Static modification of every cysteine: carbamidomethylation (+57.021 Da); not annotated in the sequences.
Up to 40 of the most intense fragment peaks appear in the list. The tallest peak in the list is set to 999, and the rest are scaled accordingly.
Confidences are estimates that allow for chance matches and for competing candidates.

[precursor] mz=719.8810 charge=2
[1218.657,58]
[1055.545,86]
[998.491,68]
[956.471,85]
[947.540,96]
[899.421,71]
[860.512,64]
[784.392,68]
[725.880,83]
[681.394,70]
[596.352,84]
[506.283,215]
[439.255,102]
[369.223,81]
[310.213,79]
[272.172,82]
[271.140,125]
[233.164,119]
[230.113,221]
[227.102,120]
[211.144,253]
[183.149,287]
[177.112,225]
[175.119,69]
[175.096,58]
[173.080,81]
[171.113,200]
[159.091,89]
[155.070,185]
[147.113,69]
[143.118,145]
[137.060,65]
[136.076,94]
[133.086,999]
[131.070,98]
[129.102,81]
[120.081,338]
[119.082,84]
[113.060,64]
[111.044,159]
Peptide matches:
1. VGNLVEAYLAFDK (confidence 90%)
Chemical formula: C67H103N15O20
Calculated monoisotopic mass: 1437.7504 Da
Error: -2.0 ppm
Explained intensity: 16%
Protein: Enhanced ethylene response protein 5 (EER5, Q8GWE6)
Position in protein: 87-99
Measured neutral mass: 1437.747 Da
Order not fixed by the main ion series: V1-N3, E6-D12
Ion assignments:
[1218.657,58] none
[1055.545,86] y9
[998.491,68] none
[956.471,85] y8
[947.540,96] none
[899.421,71] none
[860.512,64] none
[784.392,68] none
[725.880,83] none
[681.394,70] none
[596.352,84] none
[506.283,215] none
[439.255,102] none
[369.223,81] none
[310.213,79] none
[272.172,82] none
[271.140,125] b3
[233.164,119] none
[230.113,221] none
[227.102,120] none
[211.144,253] none
[183.149,287] none
[177.112,225] none
[175.119,69] none
[175.096,58] none
[173.080,81] none
[171.113,200] none
[159.091,89] none
[155.070,185] none
[147.113,69] y1
[143.118,145] none
[137.060,65] none
[136.076,94] imm Y
[133.086,999] none
[131.070,98] none
[129.102,81] a2
[120.081,338] imm F
[119.082,84] none
[113.060,64] none
[111.044,159] none

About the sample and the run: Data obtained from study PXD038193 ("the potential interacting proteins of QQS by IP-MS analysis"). The biological material was derived from Arabidopsis thaliana. Sample details: material: anthers; time: flower stage 12-15; genotype: wild type; extract: anti-FLAG immunoprecipitation. The sample was digested using trypsin. Peptides were fragmented with HCD and the spectra were recorded on LTQ.